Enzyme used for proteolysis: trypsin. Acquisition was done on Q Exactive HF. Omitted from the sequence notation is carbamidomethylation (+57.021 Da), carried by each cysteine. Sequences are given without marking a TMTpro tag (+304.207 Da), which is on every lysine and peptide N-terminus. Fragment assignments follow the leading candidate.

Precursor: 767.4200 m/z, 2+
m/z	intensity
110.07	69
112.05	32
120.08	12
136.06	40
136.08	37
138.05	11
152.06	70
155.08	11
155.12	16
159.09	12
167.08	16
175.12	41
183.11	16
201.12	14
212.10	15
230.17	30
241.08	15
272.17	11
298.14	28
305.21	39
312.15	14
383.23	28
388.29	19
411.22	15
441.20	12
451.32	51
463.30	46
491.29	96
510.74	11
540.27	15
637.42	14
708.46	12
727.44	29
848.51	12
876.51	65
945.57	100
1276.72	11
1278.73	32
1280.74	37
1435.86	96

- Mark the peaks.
  451.32 y1 | 637.42 y3 | 708.46 y4 | 491.29 b1 | 848.51 y6-H3PO4 | 945.57 y7-H3PO4 | 463.30 a1 | 159.09 imm W | 305.21 intact tag

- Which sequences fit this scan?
  WPS(ph)AASVK
Assignment confidence: 0.99

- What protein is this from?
  Ras-interacting protein 1 (Rasip1, A0A8L2QHS0), residues 39 to 46 (not unique: other genes encoding it, 1).